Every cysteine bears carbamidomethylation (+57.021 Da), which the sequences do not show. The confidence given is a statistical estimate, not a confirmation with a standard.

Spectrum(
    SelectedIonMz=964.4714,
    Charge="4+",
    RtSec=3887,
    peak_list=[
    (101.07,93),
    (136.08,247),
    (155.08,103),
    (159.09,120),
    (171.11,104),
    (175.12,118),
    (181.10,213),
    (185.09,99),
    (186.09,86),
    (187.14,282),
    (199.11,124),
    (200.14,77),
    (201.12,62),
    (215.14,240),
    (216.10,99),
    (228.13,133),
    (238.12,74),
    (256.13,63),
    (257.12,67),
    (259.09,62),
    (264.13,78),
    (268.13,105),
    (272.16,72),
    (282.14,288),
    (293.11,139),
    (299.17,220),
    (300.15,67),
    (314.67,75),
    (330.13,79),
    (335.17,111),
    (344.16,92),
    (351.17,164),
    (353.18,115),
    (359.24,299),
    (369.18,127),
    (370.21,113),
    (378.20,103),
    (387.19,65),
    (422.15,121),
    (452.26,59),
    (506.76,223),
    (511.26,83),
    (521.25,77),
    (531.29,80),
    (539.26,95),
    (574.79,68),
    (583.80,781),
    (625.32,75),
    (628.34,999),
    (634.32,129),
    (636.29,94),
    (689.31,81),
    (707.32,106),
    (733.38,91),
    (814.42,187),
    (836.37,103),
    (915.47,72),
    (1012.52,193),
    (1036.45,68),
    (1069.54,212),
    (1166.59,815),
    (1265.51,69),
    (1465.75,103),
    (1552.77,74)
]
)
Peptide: TLYEEAEEANDLSQQVANLAISPTTPGPTWPGDALR (0.99)
Mods: none
Elemental formula: C168H260N44O60
Source protein: Neurochondrin (NCDN, Q9UBB6)
Position in protein: 427-462
Species: Homo sapiens
Measured neutral mass: 3853.856 Da
Stretches of unproven order: T1-L2, E8-A9, N10-D11, L12-I21, P23-T24, G32-D33, A34-L35
Peak assignments:
y1	175.12
y3	359.24
y5	531.29
y6	628.34
y6²⁺	314.67
y7	814.42
y8	915.47
y9	1012.52
y9²⁺	506.76
y10	1069.54
y11	1166.59
y11²⁺	583.80
y12²⁺	634.32
y14	1465.75
y14²⁺	733.38
y15	1552.77
b2	215.14
b3	378.20
b5	636.29
b6	707.32
b7	836.37
b9	1036.45
b11	1265.51
y11-H2O²⁺	574.79
y12-H2O²⁺	625.32
b6-H2O	689.31
a2	187.14
PG internal	155.08
VA internal	171.11
PT-H2O internal	181.10
SP internal	185.09
AN internal	186.09
PT internal	199.11
QV-CO internal	200.14
LS internal	201.12
SQ internal	216.10
QV internal	228.13
TPG-H2O internal	238.12
TPG internal	256.13
QQ internal	257.12
EE internal	259.09
AIS internal	272.16
PTT-H2O internal	282.14
YE internal	293.11
QVA internal	299.17
PTT internal	300.15
EEA internal	330.13
SQQ internal	344.16
TPGP internal	353.18
ANLA internal	370.21
SPTT internal	387.19
YEE internal	422.15
PGPTW internal	539.26
imm. Q	101.07
imm. Y	136.08
imm. W	159.09

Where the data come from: Species sampled: Homo sapiens. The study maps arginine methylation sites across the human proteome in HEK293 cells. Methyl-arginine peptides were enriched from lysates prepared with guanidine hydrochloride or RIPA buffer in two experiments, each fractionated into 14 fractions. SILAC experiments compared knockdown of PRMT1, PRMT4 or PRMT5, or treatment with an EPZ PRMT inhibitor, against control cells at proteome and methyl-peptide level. Recorded for this sample: strain: HEK293; material: cells; extract: total proteome; method: SILAC labelling; fraction: 04. Enzyme used for proteolysis: trypsin. Frag. method: HCD.